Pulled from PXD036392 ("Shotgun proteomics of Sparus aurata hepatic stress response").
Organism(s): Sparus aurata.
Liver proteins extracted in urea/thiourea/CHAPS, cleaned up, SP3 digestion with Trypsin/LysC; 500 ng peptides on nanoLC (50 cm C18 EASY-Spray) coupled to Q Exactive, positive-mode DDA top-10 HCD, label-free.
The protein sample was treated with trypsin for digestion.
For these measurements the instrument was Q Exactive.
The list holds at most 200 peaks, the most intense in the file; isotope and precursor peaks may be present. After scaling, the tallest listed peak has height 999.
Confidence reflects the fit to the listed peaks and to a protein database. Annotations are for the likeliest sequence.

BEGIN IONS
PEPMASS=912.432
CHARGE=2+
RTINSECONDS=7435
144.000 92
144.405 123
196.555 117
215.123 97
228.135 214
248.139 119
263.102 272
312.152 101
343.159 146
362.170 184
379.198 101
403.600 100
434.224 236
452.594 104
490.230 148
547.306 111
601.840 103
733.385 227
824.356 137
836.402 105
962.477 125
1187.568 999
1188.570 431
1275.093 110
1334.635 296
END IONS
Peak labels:
* 228.14 = VQ internal
* 263.10 = b2
* 343.16 = DVQ internal
* 362.17 = b3
* 434.22 = y4
* 490.23 = b4
* 547.31 = y5
* 733.39 = y6
* 1187.57 = y10
* 1188.57 = y10 isotope
* 1334.64 = y11
Plausible peptides:
* FDVQFPENNWISAEK - 99%
PTMs: none | Chemical formula: C84H118N20O26 | Intensity explained: 68% | From protein: DnaJ homolog subfamily A member 2 (DNAJA2, A0A671VM37) | Protein positions: 351-365 | Residues whose order the peaks leave open: F1-D2, P6-N9, S12-K15